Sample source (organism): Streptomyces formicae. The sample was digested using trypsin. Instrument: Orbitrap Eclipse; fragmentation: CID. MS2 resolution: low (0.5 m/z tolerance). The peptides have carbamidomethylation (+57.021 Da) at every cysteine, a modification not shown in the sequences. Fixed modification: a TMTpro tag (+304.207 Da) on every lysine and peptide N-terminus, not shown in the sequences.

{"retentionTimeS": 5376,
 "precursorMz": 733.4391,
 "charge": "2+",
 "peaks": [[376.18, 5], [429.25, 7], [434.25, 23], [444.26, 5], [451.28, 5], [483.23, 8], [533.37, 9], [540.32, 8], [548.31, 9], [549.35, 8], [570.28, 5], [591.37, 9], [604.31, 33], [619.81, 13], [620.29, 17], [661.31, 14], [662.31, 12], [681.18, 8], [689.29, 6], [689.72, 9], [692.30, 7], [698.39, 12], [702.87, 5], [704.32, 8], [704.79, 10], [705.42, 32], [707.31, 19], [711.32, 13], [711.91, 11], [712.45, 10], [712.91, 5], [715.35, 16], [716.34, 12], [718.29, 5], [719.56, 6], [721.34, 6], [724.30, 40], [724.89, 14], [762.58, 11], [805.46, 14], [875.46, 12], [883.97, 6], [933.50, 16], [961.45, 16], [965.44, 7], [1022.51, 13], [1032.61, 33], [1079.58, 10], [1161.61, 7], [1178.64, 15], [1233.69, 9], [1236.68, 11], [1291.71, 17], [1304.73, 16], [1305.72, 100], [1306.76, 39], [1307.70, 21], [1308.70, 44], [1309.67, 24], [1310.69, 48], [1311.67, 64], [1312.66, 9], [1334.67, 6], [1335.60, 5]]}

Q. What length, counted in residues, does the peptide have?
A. A total of 10 residues.

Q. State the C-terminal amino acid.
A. Arginine, written R.

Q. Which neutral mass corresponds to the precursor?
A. By the relation M = (m/z − 1.00728) × 2, M is 1464.864 Da.

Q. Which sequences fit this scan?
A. EVQTLFGVIR
P(correct): 0.99

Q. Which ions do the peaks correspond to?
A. 444.26 (y4+), 591.37 (y5+), 704.32 (y6+), 805.46 (y7+), 933.50 (y8+), 1032.61 (y9+), 434.25 (b1+), 533.37 (b2+), 661.31 (b3+), 875.46 (b5+), 1022.51 (b6+), 1079.58 (b7+), 1178.64 (b8+), 1291.71 (b9+), 1161.61 (b8-NH3+), 724.30 (prec-H2O++)

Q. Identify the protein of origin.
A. Ribose ABC transport system, ATP-binding protein RbsA (KY5_7371c, A0A291QL01), residues 173 to 182.